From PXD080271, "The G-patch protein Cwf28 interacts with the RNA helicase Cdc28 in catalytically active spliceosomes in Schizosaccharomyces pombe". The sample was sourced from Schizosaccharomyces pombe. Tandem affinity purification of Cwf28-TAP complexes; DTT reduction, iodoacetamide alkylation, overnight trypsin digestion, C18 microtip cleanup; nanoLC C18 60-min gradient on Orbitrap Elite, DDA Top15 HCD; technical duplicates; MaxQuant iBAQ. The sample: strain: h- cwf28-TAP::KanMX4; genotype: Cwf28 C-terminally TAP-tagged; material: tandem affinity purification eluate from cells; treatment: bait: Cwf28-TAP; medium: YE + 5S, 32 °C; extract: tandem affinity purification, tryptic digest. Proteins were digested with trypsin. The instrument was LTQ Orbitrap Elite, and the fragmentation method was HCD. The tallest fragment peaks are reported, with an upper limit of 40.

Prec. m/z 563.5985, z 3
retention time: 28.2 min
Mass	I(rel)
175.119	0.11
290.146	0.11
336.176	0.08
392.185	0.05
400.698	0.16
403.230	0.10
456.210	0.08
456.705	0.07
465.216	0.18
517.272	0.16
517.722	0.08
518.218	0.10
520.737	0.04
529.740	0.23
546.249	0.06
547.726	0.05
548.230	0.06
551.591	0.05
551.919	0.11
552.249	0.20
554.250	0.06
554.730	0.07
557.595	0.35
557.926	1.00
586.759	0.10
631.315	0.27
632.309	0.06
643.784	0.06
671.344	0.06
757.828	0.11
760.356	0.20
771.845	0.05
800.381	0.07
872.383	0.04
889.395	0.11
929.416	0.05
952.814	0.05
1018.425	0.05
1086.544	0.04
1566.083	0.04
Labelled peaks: 175.12 is y1 +R, 290.15 is y2 +D, 403.23 is y3 +L, 517.27 is y4 +N, 631.32 is y5 +N, 760.36 is y6 +E, 889.40 is y7 +E, 1018.43 is y8 +E, 671.34 is b5, 336.18 is b5(2+), 800.38 is b6 +E, 400.70 is b6(2+), 929.42 is b7 +E, 465.22 is b7(2+), 529.74 is b8(2+) +E, 586.76 is b9(2+) +N, 643.78 is b10(2+) +N, 757.83 is b12(2+) +LD, 872.38 is y7-NH3, 771.85 is y12-H2O(2+), 392.19 is b6-NH3(2+), 456.21 is b7-H2O(2+), 456.71 is b7-NH3(2+), 520.74 is b8-H2O(2+), 557.60 is parent-H2O(3+), 557.93 is parent-NH3(3+)
Putative peptide: KRQEEEEENNLDR (confident, 99%)
Modifications: none | Mass error: -1.5 ppm | Matched intensity: 79% | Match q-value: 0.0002 | From protein: Peptidyl-prolyl cis-trans isomerase cyp8 (cyp8, Q09928) | Neutral mass: 1687.774 Da | Order taken from the database: K1-E5